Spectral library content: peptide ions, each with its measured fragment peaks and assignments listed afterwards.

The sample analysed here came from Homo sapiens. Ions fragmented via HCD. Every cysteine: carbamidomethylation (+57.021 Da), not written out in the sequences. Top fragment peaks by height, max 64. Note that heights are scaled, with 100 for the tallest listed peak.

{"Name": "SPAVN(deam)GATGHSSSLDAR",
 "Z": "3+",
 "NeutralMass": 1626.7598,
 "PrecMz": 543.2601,
 "peaks": [[110.072, 5, "imm H"], [110.600, 7], [110.607, 4], [115.813, 2], [120.082, 3], [131.333, 3], [141.102, 6, "internal-PA-28"], [143.118, 7], [154.339, 3], [157.097, 34, "a(2)"], [158.630, 3], [164.890, 3], [169.097, 7, "internal-PA"], [175.119, 6, "y(1)"], [182.442, 3], [185.093, 29, "b(2)"], [198.549, 3], [238.118, 5, "b(3)-18"], [241.999, 3], [246.156, 100, "y(2)"], [256.129, 31, "b(3)"], [326.897, 4], [346.623, 4], [389.024, 4], [442.398, 5], [462.554, 4], [464.956, 25], [474.953, 7], [486.939, 5], [511.242, 5], [579.777, 19, "y(12)^2"], [628.282, 18, "y(13)-18^2"], [637.294, 22, "y(13)^2"], [648.326, 10, "y(6)"], [686.824, 7, "y(14)^2"], [687.331, 8, "y(14)^2 iso1"], [722.848, 6], [735.364, 27, "y(7)"], [929.450, 9, "y(9)"], [1028.440, 6]]}
Assignment confidence: 99%